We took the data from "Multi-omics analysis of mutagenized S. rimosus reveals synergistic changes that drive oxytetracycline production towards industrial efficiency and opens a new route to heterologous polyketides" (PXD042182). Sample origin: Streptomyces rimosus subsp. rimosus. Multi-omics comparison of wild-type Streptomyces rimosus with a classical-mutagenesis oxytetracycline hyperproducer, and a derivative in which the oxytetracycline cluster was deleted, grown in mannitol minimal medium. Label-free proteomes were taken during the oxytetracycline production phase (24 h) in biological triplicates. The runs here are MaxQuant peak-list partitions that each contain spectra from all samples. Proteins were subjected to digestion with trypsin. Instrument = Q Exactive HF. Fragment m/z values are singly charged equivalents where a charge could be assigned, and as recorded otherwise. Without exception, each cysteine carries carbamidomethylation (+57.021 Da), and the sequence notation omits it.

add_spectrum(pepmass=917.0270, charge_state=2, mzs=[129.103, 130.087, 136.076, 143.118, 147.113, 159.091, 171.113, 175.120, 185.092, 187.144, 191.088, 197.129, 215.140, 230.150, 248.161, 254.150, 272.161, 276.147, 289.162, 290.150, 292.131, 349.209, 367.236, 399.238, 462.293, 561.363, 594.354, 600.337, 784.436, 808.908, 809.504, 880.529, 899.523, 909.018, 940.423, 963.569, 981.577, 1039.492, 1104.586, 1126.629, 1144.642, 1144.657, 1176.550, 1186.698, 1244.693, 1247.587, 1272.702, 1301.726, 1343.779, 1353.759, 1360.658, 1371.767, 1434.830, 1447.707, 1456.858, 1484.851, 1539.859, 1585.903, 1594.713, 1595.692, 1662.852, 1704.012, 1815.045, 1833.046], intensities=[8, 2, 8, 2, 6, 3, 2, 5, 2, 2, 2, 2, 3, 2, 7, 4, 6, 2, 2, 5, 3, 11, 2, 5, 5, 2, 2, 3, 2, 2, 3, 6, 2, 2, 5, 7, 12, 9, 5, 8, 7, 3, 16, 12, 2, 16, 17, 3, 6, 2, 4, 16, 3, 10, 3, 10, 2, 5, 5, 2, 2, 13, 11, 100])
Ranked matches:
#1 EIRPVTIATYQVLTTK - firm
Modifications: none
Molecular formula: C83H141N21O25
Calculated monoisotopic mass: 1832.0407 Da
Precursor mass error: -0.7 ppm
Cleavages seen: 10 of 15
Source protein: DNA 3'-5' helicase (SRIMR7_16105, A0ABY3Z5F9)
Protein positions: 260-275
Organism: Streptomyces rimosus
Residues the ladder does not order: I2-R3, P4-A8
Assignments:
  1833.046 precursor
  1272.702 b11
  1371.767 b12
  1704.012 y15
  981.577 b9
  349.209 y3
  1484.851 b13
  1126.629 b10-H2O
  136.076 imm Y
  129.103 y1-H2O
  248.161 y2
  1144.642 b10
  963.569 b9-H2O
  1343.779 a12
  880.529 b8
  147.113 y1
  462.293 y4
  1585.903 b14
  399.238 b3
  215.140 a2
  1434.830 y13
  1456.858 a13
  561.363 y5
  1353.759 b12-H2O
  130.087 y1-NH3
  230.150 y2-H2O